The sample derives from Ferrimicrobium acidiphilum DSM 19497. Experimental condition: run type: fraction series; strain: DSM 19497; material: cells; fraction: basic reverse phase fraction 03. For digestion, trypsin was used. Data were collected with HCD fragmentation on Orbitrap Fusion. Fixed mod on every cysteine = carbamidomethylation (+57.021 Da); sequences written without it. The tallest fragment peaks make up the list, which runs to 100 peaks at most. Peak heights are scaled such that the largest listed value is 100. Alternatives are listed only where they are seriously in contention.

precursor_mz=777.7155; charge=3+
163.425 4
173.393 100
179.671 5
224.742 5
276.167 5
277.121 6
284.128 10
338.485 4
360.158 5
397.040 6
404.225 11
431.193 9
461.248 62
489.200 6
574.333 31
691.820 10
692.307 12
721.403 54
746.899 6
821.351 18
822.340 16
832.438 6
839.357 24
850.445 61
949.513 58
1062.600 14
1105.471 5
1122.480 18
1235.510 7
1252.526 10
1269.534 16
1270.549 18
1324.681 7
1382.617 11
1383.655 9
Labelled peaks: 276.167 (y2), 277.121 (FE internal), 360.158 (b3-18), 404.225 (y3), 431.193 (FPAD internal), 461.248 (y4), 489.200 (b4-18), 574.333 (y5), 721.403 (y6), 746.899 (y13^2), 821.351 (b7-18), 822.340 (b7-17), 832.438 (y7-18), 839.357 (b7), 850.445 (y7), 949.513 (y8), 1062.600 (y9), 1122.480 (b10), 1252.526 (b11-17), 1269.534 (b11), 1324.681 (y11), 1382.617 (b12)
Sequences that fit:
1) ETFEANFPADFIVEFIGQTR 99%
Modifications: none
Elemental formula: C108H155N25O33
Theoretical neutral mass: 2330.1219 Da
Precursor error: +1.2 ppm
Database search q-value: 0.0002
Protein's organism: Ferrimicrobium acidiphilum
Precursor neutral mass: 2330.125 Da
Order not shown by the fragments: E1-F7, P8-A9, T19-R20